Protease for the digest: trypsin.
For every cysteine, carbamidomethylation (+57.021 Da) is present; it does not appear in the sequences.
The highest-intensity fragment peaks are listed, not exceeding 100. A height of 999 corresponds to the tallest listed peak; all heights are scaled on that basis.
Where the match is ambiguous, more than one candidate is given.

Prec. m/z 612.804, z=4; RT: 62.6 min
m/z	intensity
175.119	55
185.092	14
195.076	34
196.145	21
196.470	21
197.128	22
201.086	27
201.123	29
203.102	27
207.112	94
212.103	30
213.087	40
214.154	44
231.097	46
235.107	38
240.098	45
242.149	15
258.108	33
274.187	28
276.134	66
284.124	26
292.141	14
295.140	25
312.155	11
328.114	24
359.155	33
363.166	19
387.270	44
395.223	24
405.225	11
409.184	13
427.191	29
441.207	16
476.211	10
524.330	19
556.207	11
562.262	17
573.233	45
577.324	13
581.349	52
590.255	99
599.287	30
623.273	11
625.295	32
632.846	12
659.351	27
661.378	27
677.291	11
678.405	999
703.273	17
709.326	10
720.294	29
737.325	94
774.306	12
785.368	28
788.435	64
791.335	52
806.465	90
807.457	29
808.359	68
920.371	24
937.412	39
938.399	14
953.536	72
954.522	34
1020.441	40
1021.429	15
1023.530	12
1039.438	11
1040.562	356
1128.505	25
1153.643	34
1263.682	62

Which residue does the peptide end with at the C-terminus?
R (arginine).

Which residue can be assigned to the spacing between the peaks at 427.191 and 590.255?
Here the gap is 163.064, a match for tyrosine (Y) with its residue mass of 163.063.

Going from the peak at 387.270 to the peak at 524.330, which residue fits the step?
A difference of 137.060 is observed; it matches histidine (H), residue mass 137.059.

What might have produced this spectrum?
NPTNYFAETEQISFQPGHIVR
ID confidence: 99%

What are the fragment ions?
678.405 [y6] | 1040.562 [y9] | 590.255 [b5] | 737.325 [b6] | 207.112 [int(SF-CO)] | 806.465 [y7] | 953.536 [y8] | 808.359 [b7] | 276.134 [int(FQ)] | 1263.682 [y11-H2O] | 175.119 [y1] | 791.335 [b7-NH3] | 581.349 [y5] | 231.097 [int(ET)] | 240.098 [int(EQ-H2O)] | 573.233 [b5-NH3] | 387.270 [y3] | 214.154 [int(QI-CO)] | 213.087 [int(ET-H2O)] | 1020.441 [b9-H2O] | 937.412 [b8] | 235.107 [int(SF)] | 1153.643 [y10] | 195.076 [b2-NH3] | 258.108 [int(EQ)] | 359.155 [int(TEQ)] | 212.103 [b2] | 201.123 [int(IS)] | 720.294 [b6-NH3] | 427.191 [b4] | 274.187 [y2] | 201.086 [int(AE)] | 203.102 [int(ET-CO)] | 661.378 [y6-NH3] | 295.140 [b3-H2O] | 920.371 [b8-NH3] | 395.223 [y7-NH3^2+] | 363.166 [int(SFQ)] | 524.330 [y4] | 562.262 [a5] | 242.149 [int(QI)] | 1021.429 [b9-NH3] | 292.141 [int(PGH)] | 409.184 [b4-H2O] | 577.324 [y10^2+] | 632.846 [y11-NH3^2+] | 1023.530 [y9-NH3] | 405.225 [int(PGHI)] | 476.211 [int(PTNY)] | 709.326 [a6]

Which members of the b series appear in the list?
b2, b4, b5, b6, b7 and b8.

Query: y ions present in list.
y1, y2, y3, y4, y5, y6, y7, y8, y9 and y10.